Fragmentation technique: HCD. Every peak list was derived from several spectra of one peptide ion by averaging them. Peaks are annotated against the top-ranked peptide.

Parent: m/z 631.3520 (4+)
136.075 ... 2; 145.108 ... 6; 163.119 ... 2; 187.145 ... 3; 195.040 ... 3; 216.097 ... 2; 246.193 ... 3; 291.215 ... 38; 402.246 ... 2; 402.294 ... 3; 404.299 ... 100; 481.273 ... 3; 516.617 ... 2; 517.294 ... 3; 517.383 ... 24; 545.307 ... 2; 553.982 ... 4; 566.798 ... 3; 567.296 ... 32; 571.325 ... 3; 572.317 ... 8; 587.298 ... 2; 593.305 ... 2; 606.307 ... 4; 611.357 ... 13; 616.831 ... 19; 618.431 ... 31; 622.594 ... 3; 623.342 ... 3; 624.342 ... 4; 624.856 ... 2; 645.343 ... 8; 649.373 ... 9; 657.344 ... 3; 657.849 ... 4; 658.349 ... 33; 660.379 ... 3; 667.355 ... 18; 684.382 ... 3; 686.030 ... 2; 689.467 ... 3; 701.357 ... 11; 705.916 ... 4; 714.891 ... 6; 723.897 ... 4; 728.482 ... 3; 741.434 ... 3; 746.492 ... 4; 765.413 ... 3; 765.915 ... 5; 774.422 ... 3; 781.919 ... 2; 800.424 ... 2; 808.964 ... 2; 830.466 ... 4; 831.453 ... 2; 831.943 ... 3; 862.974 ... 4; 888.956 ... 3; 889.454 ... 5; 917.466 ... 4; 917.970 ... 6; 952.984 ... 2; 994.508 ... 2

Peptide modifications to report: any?
Yes, record an iTRAQ 4-plex tag on the N-terminus, an iTRAQ 4-plex tag on K6 and an iTRAQ 4-plex tag on K20.

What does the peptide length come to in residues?
Residues: 20.

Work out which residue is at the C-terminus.
Lysine (K)

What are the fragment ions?
145.108 -> tag ion; 216.097 -> TN internal; 291.215 -> y1+; 404.299 -> y2+; 481.273 -> b6++; 517.294 -> b3+; 517.383 -> y3+; 567.296 -> b8++; 616.831 -> b9++; 618.431 -> y4+; 658.349 -> b10-H2O++; 667.355 -> b10++; 689.467 -> y5+; 714.891 -> b11-H2O++; 723.897 -> b11++; 728.482 -> y6-H2O+; 746.492 -> y6+; 765.413 -> b12-H2O++; 765.915 -> b12-NH3++; 774.422 -> b12++; 888.956 -> b14++; 889.454 -> b14++ M+1; 917.466 -> b15++; 917.970 -> b15++ M+1; 952.984 -> b16++; 994.508 -> b17-H2O++

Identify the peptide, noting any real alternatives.
[+144.1021]-MIQDGK[+144.1021]GDVTITNDGATILK[+144.1021] (prob. 99%)